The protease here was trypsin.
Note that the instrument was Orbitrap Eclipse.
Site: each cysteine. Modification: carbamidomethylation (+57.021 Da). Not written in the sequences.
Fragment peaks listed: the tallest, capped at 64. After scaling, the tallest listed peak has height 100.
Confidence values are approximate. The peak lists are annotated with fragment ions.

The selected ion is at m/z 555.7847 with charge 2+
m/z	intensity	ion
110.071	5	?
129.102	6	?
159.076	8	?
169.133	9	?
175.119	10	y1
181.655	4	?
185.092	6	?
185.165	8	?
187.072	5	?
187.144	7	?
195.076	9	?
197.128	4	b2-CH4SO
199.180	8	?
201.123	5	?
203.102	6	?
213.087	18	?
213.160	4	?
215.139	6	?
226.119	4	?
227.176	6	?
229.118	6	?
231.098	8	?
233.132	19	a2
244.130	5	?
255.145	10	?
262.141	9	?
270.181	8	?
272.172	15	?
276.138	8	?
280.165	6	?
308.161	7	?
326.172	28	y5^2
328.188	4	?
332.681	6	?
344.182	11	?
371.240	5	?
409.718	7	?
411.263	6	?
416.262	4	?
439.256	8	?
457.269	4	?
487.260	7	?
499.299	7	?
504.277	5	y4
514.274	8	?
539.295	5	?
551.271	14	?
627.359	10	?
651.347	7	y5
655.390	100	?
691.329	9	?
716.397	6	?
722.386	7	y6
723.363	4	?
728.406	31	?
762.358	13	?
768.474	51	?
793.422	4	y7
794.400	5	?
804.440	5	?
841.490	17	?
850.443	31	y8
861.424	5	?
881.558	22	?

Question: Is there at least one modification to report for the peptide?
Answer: Yes, the following: oxidation on M1.

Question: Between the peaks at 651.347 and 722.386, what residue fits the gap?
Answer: The residue matching the gap of 71.039 is alanine (A), residue mass 71.037.

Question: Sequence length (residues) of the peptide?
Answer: Length: 10 residues.

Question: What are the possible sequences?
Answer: M(+15.99)IGAAFEISR (prob. 0.99)
Apparently also in the isolation window: ETLLVGQVPR [z=2] - b2 231.098, y2 272.172, b3 344.182, y3 371.240, b4 457.269, y4 499.299, y6 655.390, y7 768.474, y8 881.558